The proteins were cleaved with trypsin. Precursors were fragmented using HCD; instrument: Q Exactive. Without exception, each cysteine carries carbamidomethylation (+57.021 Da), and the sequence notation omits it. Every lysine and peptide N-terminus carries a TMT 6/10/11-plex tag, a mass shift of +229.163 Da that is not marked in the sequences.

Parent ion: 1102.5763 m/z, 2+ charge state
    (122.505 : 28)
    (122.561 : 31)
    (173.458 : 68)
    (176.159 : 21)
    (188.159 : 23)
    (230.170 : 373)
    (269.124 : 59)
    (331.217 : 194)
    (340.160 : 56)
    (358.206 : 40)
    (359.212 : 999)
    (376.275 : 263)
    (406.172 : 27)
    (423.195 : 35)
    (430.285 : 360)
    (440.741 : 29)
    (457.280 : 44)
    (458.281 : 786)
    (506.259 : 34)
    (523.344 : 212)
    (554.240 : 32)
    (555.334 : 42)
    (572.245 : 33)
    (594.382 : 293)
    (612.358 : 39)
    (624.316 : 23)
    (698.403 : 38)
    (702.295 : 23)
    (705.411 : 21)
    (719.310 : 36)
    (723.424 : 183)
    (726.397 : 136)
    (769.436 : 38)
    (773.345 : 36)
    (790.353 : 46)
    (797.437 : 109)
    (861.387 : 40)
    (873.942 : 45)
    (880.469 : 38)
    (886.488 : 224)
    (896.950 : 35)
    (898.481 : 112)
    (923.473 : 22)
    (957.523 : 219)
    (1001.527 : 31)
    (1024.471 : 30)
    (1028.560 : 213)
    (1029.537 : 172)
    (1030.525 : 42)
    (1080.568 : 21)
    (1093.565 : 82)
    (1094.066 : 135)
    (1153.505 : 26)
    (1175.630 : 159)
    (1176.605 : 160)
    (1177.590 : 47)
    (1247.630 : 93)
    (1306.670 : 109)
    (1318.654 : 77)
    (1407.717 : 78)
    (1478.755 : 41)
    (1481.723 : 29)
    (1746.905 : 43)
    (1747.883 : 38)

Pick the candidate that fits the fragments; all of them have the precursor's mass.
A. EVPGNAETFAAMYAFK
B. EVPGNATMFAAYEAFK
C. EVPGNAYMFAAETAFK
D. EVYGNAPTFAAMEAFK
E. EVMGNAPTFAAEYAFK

B, sequence EVPGNATMFAAYEAFK.

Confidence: secure
Labelled peaks:
tag ion	230.170
int(PGN)	269.124
a1+	331.217
int(PGNA)	340.160
b1+	359.212
y1+	376.275
a2+	430.285
b2+	458.281
y2+	523.344
b3+	555.334
y3+	594.382
b4+	612.358
a5+	698.403
y4-H2O+	705.411
y4+	723.424
b5+	726.397
a6+	769.436
b6+	797.437
y14++	873.942
b7-H2O+	880.469
y5+	886.488
b7+	898.481
y15++	923.473
y6+	957.523
y7+	1028.560
p-H2O++	1093.565
p-NH3++	1094.066
y8+	1175.630
b10+	1247.630
y9+	1306.670
b11+	1318.654
y10+	1407.717
y11+	1478.755
b12+	1481.723